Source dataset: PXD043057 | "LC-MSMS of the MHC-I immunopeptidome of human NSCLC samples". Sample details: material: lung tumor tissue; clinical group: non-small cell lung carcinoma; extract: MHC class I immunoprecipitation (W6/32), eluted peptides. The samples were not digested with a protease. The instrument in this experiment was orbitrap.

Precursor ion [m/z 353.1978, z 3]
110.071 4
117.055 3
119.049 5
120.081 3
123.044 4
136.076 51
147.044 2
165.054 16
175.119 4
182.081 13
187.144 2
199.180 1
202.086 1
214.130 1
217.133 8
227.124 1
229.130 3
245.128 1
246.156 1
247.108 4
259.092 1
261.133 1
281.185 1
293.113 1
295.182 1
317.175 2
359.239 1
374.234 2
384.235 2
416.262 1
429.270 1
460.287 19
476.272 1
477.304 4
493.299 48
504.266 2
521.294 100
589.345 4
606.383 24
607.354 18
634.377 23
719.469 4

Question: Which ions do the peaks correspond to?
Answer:
ion	m/z
immonium H	110.071
immonium Y	136.076
y1	182.081
b2	214.130
y2-H2O	293.113
b7 2+	374.234
b4	384.235
a5	493.299
b5-NH3	504.266
b5	521.294
a6	606.383
b6	634.377

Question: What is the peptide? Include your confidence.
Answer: GRLGHILEY
How sure: confident, 99%

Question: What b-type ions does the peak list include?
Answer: b2, b4, b5, b6 and b7.

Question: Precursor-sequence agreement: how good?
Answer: Calculated m/z 353.1978 implies an error of -0.1 ppm.